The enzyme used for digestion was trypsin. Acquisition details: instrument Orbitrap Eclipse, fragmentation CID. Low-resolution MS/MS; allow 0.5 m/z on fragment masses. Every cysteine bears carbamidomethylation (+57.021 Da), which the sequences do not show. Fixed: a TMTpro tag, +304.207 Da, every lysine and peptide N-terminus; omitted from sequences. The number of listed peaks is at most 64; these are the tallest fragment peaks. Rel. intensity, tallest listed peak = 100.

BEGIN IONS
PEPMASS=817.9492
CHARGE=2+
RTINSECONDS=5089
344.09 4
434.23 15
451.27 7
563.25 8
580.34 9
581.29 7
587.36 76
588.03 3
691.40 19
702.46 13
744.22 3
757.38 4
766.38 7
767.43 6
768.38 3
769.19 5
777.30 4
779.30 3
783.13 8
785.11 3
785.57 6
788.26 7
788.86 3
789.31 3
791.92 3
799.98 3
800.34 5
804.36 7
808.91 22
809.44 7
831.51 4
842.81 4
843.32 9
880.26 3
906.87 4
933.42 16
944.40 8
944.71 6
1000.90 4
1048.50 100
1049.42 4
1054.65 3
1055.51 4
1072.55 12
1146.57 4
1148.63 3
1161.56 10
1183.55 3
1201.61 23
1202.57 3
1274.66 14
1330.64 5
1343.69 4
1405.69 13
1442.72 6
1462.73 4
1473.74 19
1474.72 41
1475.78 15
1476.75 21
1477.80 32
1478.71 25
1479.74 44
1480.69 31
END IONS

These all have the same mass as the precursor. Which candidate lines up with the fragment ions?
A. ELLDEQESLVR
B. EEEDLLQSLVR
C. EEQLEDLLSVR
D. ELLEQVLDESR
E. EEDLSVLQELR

Result: C, EEQLEDLLSVR. b and y ions matched in the spectrum: 3 for A, 5 for B, 14 for C, 3 for D and 5 for E.

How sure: 0.99
Annotated peaks: 587.36 = y5, 702.46 = y6, 831.51 = y7, 1072.55 = y9, 1201.61 = y10, 434.23 = b1, 563.25 = b2, 691.40 = b3, 804.36 = b4, 933.42 = b5, 1048.50 = b6, 1161.56 = b7, 1274.66 = b8, 344.09 = y3-NH3, 1054.65 = y9-H2O, 1055.51 = y9-NH3, 1183.55 = y10-H2O, 1343.69 = b9-H2O, 1442.72 = b10-H2O, 808.91 = parent-H2O++, 1049.42 = b6 13C, 1202.57 = y10 13C